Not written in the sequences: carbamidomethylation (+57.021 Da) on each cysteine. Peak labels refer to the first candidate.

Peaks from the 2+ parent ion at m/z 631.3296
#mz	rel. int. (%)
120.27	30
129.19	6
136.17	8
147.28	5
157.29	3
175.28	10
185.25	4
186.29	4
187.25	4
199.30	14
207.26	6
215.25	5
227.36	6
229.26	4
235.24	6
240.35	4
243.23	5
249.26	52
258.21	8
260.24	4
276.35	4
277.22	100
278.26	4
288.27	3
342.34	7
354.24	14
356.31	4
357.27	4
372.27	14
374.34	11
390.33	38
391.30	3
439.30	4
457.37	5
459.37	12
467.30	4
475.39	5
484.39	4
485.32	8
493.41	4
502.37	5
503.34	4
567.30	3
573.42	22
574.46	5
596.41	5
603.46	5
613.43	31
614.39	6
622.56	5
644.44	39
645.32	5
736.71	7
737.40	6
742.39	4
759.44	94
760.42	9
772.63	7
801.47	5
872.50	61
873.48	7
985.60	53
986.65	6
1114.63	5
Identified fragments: 175.28 (y1 +R) | 288.27 (y2 +L) | 459.37 (y4 +GN) | 573.42 (y5 +N) | 644.44 (y6 +A) | 759.44 (y7 +D) | 872.50 (y8 +L) | 985.60 (y9 +L) | 493.41 (y9++) | 1114.63 (y10 +E) | 277.22 (b2 +FE) | 390.33 (b3 +L) | 503.34 (b4 +L) | 157.29 (y1-H2O) | 742.39 (y7-NH3) | 372.27 (b3-H2O) | 485.32 (b4-H2O) | 249.26 (a2) | 475.39 (a4) | 622.56 (prec-H2O++) | 391.30 (b3 isotope) | 574.46 (y5 isotope) | 645.32 (y6 isotope) | 760.42 (y7 isotope) | 873.48 (y8 isotope) | 986.65 (y9 isotope)
Top hit: FELLDANGNLR
Assignment confidence: 0.99
Could also be: n/a
Elemental formula: C55H88N16O18
Matched intensity: 68%
Backbone bonds with an ion: 9 of 10

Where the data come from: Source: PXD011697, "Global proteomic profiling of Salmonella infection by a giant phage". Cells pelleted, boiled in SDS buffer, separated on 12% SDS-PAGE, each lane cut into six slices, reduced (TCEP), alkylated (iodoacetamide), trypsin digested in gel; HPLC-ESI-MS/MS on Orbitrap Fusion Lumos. Experimental condition: organism: Salmonella enterica serovar Typhimurium; material: cells; medium: M9CA medium with glucose. The protease here was trypsin. MS used: Orbitrap Fusion Lumos. Low-resolution MS/MS; allow 0.5 m/z on fragment masses.